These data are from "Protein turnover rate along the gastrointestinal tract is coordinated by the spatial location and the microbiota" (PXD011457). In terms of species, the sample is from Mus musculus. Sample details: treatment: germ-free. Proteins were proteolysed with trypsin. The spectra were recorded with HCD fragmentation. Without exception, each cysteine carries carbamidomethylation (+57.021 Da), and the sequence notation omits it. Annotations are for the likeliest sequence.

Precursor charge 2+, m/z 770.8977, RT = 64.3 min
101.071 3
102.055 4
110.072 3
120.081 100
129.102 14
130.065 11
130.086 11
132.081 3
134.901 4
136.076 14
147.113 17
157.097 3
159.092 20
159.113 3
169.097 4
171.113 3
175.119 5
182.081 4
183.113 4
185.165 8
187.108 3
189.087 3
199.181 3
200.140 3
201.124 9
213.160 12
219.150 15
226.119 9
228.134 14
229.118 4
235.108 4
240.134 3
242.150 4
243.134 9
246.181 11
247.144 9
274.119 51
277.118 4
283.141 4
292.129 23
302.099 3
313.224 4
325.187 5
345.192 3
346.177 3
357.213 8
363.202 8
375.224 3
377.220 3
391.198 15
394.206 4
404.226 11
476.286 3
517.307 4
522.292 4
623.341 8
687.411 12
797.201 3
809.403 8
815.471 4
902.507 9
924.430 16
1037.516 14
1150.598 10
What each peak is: y1 +K at 147.113; y2 +V at 246.181; y3 +E at 375.224; y4 +F at 522.292; y5 +T at 623.341; y7 +GE at 809.403; y8 +D at 924.430; y9 +L at 1037.516; y10 +L at 1150.598; b3 +GSF at 292.129; b4 +V at 391.198; y1-H2O at 129.102; y1-NH3 at 130.086; y3-H2O at 357.213; b3-H2O at 274.119; a4 at 363.202; internal-VL-CO at 185.165; internal-LD-CO at 201.124; internal-VL at 213.160; internal-FV-CO at 219.150; internal-LD at 229.118; internal-SF at 235.108; internal-FV at 247.144; internal-FE at 277.118; internal-DGE at 302.099; Imm-E at 102.055; Imm-F at 120.081
Ranking:
1. GSFVLLDGETFEVK (0.99)
Mods: none | Chemical formula: C71H109N15O23 | Calculated monoisotopic mass: 1539.7821 Da | Error: -0.8 ppm | Explained intensity: 66% | Cleavages seen: 10 of 13 | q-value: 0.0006 | Order taken from the database: G1-F3, G8-E9